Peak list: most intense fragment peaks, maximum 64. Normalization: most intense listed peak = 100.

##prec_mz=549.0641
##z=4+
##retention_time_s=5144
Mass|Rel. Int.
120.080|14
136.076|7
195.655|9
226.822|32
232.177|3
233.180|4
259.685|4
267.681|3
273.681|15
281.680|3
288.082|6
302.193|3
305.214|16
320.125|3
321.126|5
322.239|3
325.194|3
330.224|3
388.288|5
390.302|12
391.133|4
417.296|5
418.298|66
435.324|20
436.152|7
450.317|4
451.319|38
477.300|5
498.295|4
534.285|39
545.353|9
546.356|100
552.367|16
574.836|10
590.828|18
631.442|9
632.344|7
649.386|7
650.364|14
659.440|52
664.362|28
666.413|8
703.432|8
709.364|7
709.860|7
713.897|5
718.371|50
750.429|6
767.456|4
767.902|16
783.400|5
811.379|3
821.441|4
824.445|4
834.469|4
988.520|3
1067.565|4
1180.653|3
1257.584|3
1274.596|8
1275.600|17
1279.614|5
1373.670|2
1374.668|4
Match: [+304.2071]-IQLVGDDLFVTNTK[+304.2071] with a sodium ion in place of a proton (+21.982 Da) (unlocalised)
Certainty: 90%
What each peak is:
y1 451.319
y2 552.367
y3 666.413
y4 767.456
y8²⁺ 632.344
y10²⁺ 718.371
y11²⁺ 767.902
y12²⁺ 824.445
b1 418.298
b2 546.356
b3 659.440
b7 1067.565
b8 1180.653
y2-H2O²⁺ 267.681
y3-NH3 649.386
y3-NH3²⁺ 325.194
y4-NH3 750.429
y6-H2O²⁺ 498.295
y10-H2O²⁺ 709.364
y10-NH3²⁺ 709.860
a1 390.302
a3 631.442
imm F 120.080
whole tag 305.214

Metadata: Protein cleavage by trypsin. These spectra were measured on Orbitrap Fusion Lumos.